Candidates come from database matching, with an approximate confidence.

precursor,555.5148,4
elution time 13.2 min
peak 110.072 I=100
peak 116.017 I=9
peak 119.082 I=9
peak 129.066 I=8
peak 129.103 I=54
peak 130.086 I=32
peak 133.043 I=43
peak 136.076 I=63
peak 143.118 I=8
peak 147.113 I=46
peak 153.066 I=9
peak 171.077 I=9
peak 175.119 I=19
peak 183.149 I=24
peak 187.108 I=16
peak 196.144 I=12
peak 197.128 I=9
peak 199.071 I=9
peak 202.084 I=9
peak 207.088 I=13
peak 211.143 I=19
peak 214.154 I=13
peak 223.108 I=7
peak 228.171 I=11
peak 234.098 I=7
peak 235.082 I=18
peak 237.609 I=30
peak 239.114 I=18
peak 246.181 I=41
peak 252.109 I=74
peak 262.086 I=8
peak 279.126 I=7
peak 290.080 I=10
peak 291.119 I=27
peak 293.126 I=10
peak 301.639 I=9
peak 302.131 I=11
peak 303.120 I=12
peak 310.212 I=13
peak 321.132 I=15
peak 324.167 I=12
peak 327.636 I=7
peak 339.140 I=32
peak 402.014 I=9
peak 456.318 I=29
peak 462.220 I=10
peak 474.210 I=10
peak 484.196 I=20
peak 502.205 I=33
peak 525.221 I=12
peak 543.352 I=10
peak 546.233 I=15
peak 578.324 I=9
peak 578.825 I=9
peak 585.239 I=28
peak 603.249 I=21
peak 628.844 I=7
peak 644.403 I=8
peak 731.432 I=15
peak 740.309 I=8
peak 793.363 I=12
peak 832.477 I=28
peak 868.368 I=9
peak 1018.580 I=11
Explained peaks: 110.07 [imm H]; 129.10 [y1-H2O]; 130.09 [y1-NH3]; 133.04 [imm C(cam)]; 136.08 [imm Y]; 147.11 [y1]; 183.15 [internal PI-CO]; 202.08 [internal NS]; 211.14 [internal PI]; 228.17 [y2-H2O]; 234.10 [b2-H2O]; 235.08 [b2-NH3]; 239.11 [internal TH]; 246.18 [y2]; 252.11 [b2]; 262.09 [internal TC(cam)]; 290.08 [internal C(cam)E]; 293.13 [b5-H2O++]; 302.13 [b5++]; 310.21 [internal PIV]; 321.13 [b3-H2O]; 324.17 [internal HK(cm)]; 339.14 [b3]; 456.32 [y4]; 474.21 [a4]; 484.20 [b4-H2O]; 502.21 [b4]; 543.35 [y5]; 578.32 [y10++]; 578.83 [y10++ M+1]; 585.24 [b5-H2O]; 603.25 [b5]; 628.84 [y11++]; 644.40 [y6]; 731.43 [y7]; 832.48 [y8]; 1018.58 [y9]
Best match: HNSYTC(cam)EATHK(cm)TSTSPIVK [favoured]
Observed mass: 2218.030 Da

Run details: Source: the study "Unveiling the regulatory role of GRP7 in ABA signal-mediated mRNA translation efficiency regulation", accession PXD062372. Biological source: Arabidopsis thaliana. Sample conditions: material: seedlings, 3 days old; strain: Col-0; genotype: pACTIN2::FLAG-eL18y transgenic; extract: anti-FLAG immunoprecipitate; method: in-gel digest, nanoLC-MS/MS Q Exactive. The enzyme used for digestion was trypsin. Fragmentation by HCD.